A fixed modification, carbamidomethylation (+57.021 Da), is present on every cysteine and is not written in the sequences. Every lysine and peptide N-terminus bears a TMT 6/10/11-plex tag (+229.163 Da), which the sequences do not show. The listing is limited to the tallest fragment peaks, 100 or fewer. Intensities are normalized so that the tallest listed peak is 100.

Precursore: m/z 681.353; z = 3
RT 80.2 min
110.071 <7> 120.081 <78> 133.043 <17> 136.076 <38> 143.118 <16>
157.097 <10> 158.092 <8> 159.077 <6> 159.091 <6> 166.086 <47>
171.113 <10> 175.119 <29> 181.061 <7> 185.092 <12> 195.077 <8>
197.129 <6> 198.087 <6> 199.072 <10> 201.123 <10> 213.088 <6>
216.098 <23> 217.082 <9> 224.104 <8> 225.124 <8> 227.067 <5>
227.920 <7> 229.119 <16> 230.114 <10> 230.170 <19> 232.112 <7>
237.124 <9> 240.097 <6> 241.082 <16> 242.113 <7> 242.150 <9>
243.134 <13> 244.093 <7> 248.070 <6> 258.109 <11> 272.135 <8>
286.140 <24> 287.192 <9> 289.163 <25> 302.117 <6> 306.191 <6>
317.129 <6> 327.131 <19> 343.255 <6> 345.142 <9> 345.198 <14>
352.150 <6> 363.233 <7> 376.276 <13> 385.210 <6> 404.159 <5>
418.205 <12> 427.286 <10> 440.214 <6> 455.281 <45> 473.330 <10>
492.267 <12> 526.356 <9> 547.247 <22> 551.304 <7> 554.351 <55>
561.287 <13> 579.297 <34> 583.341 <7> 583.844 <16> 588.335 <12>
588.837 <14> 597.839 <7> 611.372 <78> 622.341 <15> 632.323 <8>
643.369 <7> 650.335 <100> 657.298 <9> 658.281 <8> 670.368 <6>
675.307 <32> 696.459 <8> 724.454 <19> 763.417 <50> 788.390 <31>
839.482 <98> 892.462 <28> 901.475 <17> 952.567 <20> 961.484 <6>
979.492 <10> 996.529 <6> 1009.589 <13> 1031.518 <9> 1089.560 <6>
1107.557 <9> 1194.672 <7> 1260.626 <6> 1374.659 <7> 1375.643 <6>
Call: GPAVGIDLGTTYSCVGVF (99%)
Mods: only the fixed ones
Formula: C89[13C]4H145N20[15N]O28S
Theoretical neutral mass: 2041.0393 Da
Explained intensity: 38%
Protein's organism: Homo sapiens
Measured neutral mass: 2041.037 Da
Termini: one end was not made by the enzyme
Order not shown by the fragments: P2-A3, T10-V17
Explained peaks:
ion	m/z
immonium F	120.081
immonium C(cam)	133.043
immonium Y	136.076
y1+	166.086
intact tag	230.170
internal GID	286.140
b1+	287.192
internal CVG	317.129
internal TYS	352.150
internal VGID	385.210
internal SCVG	404.159
a3+	427.286
b3+	455.281
a4+	526.356
b4+	554.351
b5+	611.372
a6+	696.459
b6+	724.454
b7+	839.482
b8+	952.567
b9+	1009.589

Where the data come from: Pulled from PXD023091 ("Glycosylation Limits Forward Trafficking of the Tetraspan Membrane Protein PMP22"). Species of origin: Homo sapiens. Recorded for this sample: strain: HEK293; material: cell lysate; treatment: anti-myc co-immunoprecipitation (PMP22 bait); extract: anti-myc immunoprecipitate; method: TMT 6-plex, MudPIT LC-MS/MS. The protease here was trypsin. The fragmentation method was HCD.